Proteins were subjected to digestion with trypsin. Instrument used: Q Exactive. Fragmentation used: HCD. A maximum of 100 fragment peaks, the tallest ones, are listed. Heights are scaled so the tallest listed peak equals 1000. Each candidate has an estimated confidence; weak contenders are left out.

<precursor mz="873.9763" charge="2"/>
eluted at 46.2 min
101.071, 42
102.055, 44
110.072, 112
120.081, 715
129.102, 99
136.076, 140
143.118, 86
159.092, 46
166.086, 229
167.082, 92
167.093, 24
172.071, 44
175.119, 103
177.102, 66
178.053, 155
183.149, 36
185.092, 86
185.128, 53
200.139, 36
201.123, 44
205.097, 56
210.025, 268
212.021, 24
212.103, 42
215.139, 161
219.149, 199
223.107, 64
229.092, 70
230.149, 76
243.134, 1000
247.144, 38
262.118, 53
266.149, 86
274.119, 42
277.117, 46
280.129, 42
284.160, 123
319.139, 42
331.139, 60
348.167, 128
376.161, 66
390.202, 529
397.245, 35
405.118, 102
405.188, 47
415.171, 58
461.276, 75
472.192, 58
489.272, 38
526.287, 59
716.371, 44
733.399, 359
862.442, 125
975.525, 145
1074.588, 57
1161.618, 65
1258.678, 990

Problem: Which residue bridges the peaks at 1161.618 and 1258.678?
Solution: Delta = 97.060; match: proline (P) (residue mass 97.053).

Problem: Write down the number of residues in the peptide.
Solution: A total of 16 residues.

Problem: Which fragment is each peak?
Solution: E immonium = 102.055 | F immonium = 120.081 | int. PS-H2O = 167.082 | y1 = 175.119 | int. FG-CO = 177.102 | int. PS = 185.092 | int. FG = 205.097 | a2 = 215.139 | int. FV-CO = 219.149 | b2 = 243.134 | int. FV = 247.144 | int. VPS-H2O = 266.149 | int. EF = 277.117 | int. VPS = 284.160 | b3 = 390.202 | int. PSVI = 397.245 | a4 = 461.276 | b4 = 489.272 | int. PSVIE = 526.287 | y7-NH3 = 716.371 | y7 = 733.399 | y8 = 862.442 | y9 = 975.525 | y10 = 1074.588 | y11 = 1161.618 | y12 = 1258.678

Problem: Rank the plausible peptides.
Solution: LEFVPSVIEPSFGIGR - 99%

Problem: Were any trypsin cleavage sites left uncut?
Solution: No.

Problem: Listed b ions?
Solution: b2, b3 and b4.

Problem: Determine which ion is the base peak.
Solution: m/z 243.134: b2, the first 2 residues (LE), charge 1+.

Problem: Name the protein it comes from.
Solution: glycine--tRNA ligase (BOX15_Mlig022038g1, A0A267GX22), residues 459 to 474 (other genes whose proteins hold it: 4).